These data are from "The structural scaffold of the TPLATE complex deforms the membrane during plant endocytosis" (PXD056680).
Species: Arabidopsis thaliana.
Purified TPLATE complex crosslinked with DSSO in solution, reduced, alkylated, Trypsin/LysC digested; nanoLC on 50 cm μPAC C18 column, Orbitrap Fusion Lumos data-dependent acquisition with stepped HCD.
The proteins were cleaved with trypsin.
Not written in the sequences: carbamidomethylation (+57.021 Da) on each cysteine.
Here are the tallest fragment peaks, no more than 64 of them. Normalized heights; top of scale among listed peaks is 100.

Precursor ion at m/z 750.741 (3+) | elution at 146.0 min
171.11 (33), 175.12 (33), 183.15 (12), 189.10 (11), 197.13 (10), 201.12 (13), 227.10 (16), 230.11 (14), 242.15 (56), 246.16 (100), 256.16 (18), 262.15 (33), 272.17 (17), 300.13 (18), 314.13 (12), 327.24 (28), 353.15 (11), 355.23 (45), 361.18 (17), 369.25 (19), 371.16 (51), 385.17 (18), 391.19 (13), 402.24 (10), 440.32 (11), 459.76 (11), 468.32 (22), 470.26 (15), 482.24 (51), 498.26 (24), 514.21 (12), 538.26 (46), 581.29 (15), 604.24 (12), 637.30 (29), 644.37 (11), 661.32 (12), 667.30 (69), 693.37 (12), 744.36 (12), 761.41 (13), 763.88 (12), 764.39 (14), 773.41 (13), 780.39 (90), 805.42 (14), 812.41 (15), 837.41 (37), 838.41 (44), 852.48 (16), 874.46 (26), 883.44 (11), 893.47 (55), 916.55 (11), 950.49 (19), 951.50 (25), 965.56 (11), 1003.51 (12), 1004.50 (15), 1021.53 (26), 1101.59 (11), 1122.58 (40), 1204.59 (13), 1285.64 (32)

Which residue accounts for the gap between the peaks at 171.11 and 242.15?
The distance between the peaks is 71.04, which fits the residue mass of alanine (A), 71.04.

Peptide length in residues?
20 residues.

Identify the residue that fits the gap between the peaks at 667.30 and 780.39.
Spacing 113.09 -> leucine or isoleucine (L/I), residue mass 113.08.

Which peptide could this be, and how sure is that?
VAAILPESALYTQLLEFESR
Estimated confidence: 99%

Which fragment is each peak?
175.12 = y1 | 262.15 = y2 | 391.19 = y3 | 538.26 = y4 | 667.30 = y5 | 780.39 = y6 | 893.47 = y7 | 1021.53 = y8 | 1122.58 = y9 | 1285.64 = y10 | 171.11 = b2 | 242.15 = b3 | 355.23 = b4 | 468.32 = b5 | 852.48 = b9 | 965.56 = b10 | 1003.51 = y8-H2O | 1004.50 = y8-NH3 | 327.24 = a4 | 440.32 = a5 | 227.10 = internal PE | 230.11 = internal TQ | 256.16 = internal AAI | 314.13 = internal PES | 369.25 = internal AAIL | 385.17 = internal PESA | 498.26 = internal PESAL | 661.32 = internal PESALY

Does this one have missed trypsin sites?
No, none.

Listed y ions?
y1, y2, y3, y4, y5, y6, y7, y8, y9 and y10.

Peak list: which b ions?
b2, b3, b4, b5, b9 and b10.